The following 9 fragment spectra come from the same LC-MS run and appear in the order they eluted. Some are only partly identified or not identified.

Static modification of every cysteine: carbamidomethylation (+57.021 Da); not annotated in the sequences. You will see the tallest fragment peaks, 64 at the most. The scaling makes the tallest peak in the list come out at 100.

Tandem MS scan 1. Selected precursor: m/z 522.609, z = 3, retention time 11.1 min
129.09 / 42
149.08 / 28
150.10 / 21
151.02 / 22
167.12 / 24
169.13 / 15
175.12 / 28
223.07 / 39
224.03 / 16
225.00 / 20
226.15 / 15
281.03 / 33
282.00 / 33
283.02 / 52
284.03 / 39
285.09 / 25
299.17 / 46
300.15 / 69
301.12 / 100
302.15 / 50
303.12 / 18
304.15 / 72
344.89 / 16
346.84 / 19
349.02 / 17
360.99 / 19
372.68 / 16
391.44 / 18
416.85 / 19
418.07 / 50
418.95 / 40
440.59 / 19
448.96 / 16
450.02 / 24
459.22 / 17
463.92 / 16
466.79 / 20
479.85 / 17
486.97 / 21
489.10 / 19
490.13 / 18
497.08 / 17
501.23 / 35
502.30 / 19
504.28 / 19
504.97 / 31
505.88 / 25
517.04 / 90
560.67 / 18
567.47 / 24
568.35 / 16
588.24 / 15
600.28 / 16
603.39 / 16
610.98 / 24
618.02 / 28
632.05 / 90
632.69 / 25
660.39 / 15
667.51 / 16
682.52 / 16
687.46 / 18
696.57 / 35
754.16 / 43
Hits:
  RGRPPAAEAGVAEER - 98%
Ions assigned: a1 129.09, y1 175.12, b5++ 283.02, y2 304.15, b8++ 418.07, y4 504.28, b12++ 567.47, y5 603.39, b13++ 632.05, y6 660.39, b14++ 696.57

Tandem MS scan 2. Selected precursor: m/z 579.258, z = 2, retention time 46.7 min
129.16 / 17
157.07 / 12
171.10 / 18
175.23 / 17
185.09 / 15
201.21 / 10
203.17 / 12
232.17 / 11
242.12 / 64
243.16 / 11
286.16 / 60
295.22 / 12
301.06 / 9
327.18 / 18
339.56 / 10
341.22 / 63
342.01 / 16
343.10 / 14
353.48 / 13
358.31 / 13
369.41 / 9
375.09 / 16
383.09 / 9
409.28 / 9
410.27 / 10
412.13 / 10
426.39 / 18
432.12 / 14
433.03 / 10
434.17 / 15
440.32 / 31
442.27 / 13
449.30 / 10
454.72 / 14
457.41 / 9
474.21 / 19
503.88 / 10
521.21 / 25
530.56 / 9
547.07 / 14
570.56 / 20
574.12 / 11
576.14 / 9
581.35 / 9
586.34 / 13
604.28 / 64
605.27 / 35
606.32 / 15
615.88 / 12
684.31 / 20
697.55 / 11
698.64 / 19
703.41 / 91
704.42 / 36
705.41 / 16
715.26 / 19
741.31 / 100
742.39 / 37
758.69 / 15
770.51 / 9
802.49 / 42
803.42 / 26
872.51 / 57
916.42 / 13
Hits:
  ADVMGYSMGAR - 99%
Ions assigned: y1-H2O 157.07, y1 175.23, b3 286.16, y4 434.17, b5 474.21, y5 521.21, y6 684.31, y7 741.31, y7 iso1 742.39, y8 872.51

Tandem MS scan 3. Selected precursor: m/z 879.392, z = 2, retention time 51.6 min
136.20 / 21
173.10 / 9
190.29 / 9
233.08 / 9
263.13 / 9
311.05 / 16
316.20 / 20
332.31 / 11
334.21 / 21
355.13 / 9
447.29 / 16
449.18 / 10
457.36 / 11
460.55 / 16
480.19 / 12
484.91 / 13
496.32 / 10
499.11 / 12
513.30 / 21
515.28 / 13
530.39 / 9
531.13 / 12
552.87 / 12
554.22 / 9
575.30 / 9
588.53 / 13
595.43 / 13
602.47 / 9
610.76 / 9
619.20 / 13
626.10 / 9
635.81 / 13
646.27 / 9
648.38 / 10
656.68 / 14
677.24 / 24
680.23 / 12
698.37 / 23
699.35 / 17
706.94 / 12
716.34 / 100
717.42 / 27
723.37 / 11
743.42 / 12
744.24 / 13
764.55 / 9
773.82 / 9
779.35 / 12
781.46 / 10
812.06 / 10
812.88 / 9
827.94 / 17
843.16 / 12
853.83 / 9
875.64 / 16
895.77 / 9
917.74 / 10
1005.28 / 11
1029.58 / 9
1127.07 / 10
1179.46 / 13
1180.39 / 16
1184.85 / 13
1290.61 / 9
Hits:
  YSTVQNWYPGDNEGK - 90%
Ions assigned: b2-H2O 233.08, y3-NH3 316.20, b3-H2O 334.21, y4 447.29, y6 619.20, y7 716.34, y7 iso1 717.42, y10 1179.46

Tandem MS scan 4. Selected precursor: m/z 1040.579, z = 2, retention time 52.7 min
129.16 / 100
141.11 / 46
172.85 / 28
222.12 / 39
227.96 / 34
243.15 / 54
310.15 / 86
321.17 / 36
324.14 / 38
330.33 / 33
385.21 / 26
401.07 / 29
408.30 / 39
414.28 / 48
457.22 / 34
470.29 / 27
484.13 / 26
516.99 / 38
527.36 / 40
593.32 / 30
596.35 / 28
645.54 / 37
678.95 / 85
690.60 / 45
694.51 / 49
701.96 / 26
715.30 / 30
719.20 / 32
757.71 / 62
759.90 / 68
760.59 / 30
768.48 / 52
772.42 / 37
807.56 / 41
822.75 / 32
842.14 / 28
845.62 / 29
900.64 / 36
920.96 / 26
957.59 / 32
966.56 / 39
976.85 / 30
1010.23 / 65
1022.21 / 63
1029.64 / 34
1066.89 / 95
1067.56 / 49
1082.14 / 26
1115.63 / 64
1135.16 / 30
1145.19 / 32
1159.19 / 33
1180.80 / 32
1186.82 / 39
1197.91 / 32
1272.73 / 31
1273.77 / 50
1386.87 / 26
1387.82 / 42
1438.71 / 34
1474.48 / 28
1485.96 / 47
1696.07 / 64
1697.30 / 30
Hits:
  AAGGKPLVLSAASGQGVQEALR - 90%
Ions assigned: b5 385.21, y4-H2O 470.29, b8 694.51, y6 715.30, y7 772.42, b9 807.56, y8 900.64, y9 957.59, y11 1115.63, b14 1180.80, y12 1186.82, y13 1273.77, y14 1386.87, y15 1485.96, y17 1696.07

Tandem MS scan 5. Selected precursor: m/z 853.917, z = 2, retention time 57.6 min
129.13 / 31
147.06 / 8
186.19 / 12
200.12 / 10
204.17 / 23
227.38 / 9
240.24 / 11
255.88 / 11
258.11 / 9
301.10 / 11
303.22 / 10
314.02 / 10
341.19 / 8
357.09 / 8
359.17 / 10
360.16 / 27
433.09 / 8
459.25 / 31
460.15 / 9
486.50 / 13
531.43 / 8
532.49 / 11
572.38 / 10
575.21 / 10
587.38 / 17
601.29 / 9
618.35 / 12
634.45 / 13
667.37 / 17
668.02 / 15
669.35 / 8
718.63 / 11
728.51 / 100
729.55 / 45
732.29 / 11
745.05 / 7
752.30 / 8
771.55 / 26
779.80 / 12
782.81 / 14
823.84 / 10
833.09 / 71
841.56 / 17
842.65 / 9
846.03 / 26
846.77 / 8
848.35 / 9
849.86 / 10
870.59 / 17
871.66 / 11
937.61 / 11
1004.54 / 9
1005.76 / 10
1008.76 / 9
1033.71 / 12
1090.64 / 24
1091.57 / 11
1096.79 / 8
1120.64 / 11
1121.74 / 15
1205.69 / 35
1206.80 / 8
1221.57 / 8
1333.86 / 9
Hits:
  GAATGETDYIPVVEER - 99%
Ions assigned: b2 129.13, b3 200.12, b4 301.10, y3 433.09, a6 459.25, y4 532.49, y6 728.51, y6 iso1 729.55, y7 841.56, y7 iso1 842.65, b9-H2O 848.35, y8 1004.54

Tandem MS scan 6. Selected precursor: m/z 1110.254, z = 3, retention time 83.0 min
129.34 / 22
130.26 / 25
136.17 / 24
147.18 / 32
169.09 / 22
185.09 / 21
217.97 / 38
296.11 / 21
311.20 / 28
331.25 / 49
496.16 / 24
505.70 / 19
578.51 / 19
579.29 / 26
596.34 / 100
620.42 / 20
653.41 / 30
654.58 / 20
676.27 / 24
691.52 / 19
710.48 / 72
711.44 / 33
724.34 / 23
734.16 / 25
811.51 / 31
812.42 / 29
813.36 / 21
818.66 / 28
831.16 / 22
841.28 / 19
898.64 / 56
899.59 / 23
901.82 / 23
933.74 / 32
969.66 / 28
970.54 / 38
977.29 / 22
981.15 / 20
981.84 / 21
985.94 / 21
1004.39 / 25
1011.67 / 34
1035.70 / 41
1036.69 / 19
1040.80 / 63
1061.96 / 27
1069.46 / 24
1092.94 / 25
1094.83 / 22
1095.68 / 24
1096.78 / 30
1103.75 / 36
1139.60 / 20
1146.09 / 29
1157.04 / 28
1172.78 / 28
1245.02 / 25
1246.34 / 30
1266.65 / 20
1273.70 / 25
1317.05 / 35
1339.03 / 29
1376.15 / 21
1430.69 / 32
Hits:
  KTAPMPELGVPSESEAAPNVLAVAASTGGPPALAK - 90%
Ions assigned: y1 147.18, y3 331.25, y6-NH3 579.29, y6 596.34, y7 653.41, y8 710.48, y8 iso1 711.44, y9 811.51, y10 898.64, y10 iso1 899.59, y11 969.66, y12 1040.80, b22++ or y24-H2O++ 1095.68, y13 1139.60, b28++ 1339.03

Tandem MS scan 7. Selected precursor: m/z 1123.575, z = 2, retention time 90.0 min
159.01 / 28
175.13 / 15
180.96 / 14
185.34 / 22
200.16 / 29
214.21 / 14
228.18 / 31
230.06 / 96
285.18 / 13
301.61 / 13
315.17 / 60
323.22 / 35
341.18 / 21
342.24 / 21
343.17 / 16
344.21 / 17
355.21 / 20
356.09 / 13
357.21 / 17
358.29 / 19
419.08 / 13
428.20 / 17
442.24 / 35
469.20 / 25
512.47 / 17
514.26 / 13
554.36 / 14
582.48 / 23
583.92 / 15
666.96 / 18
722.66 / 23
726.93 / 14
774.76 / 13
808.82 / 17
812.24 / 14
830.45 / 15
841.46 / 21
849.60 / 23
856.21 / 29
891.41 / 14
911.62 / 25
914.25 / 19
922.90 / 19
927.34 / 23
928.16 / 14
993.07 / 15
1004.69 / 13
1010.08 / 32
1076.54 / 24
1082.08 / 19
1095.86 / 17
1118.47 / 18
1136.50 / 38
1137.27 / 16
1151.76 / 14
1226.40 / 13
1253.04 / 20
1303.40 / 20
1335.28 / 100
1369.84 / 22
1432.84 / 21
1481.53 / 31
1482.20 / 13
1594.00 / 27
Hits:
  NIIQALNDLDWGNKTMMIR - 90%
Ions assigned: W immonium 159.01, y1 175.13, a2 200.16, b2 228.18, b3-H2O 323.22, b3 341.18, y3 419.08, b4 469.20, y17++ 1010.08, y9 1136.50

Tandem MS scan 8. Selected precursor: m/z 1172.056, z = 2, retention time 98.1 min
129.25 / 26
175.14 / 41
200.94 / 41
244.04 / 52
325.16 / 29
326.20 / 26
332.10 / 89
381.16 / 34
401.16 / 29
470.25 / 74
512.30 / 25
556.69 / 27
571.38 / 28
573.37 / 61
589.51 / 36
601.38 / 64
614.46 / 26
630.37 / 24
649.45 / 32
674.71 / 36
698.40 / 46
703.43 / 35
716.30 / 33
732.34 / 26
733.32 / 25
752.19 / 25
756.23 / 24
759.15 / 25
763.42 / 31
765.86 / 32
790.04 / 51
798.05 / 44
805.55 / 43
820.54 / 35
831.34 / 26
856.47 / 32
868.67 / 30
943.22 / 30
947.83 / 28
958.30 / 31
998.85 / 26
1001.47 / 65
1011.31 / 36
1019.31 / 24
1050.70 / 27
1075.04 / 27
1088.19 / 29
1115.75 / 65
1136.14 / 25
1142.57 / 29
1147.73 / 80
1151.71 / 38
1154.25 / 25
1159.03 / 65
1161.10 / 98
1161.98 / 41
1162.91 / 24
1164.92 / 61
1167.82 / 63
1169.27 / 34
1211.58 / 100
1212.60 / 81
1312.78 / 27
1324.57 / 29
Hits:
  MAELGVFGITIPEEYGGM(+15.99)GMPK - 35%
  MAELGVFGLTIPEEYGGM(+15.99)GMPK - 35%
  MAELGVFGITIPEEYGGMGM(+15.99)PK - 25%
Ions assigned for the first candidate: y1-H2O 129.25, a2 175.14, y2 244.04, b3 332.10, b6 601.38, b8 805.55, y8 856.47, b10 1019.31, y11 1211.58, y11 iso1 1212.60, y12 1324.57

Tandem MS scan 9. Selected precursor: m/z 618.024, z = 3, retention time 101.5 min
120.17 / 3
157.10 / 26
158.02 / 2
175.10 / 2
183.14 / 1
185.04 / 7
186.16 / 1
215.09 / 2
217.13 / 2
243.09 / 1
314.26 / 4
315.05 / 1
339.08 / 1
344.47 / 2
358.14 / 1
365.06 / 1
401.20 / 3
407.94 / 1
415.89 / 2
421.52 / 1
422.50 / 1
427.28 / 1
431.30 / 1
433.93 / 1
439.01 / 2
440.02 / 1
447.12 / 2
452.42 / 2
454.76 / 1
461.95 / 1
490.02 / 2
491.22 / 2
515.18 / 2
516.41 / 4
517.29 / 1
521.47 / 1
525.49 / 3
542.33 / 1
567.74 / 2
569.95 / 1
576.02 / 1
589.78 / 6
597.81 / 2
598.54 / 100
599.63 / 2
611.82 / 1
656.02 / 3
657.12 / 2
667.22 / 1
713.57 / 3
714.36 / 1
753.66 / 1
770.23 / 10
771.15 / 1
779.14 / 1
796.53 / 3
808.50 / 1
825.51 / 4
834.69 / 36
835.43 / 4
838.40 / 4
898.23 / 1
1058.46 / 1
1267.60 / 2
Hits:
  AIELDDPRVTLLDLLR - 99%
Ions assigned: a2 or y1-H2O 157.10, b2 185.04, b3 314.26, y3 401.20, y4 516.41, y4 iso1 517.29, y10++ 598.54, y11++ 656.02, y12++ 713.57, y13++ 770.23, y14++ 834.69

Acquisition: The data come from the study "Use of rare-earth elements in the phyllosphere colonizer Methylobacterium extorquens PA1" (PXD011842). This one is from Methylorubrum extorquens PA1. Sample details: strain: PA1; material: bacterial cells. Cleaved with trypsin. How were the spectra acquired? On Orbitrap Fusion, using HCD. Fragment m/z values are accurate only to about 0.5.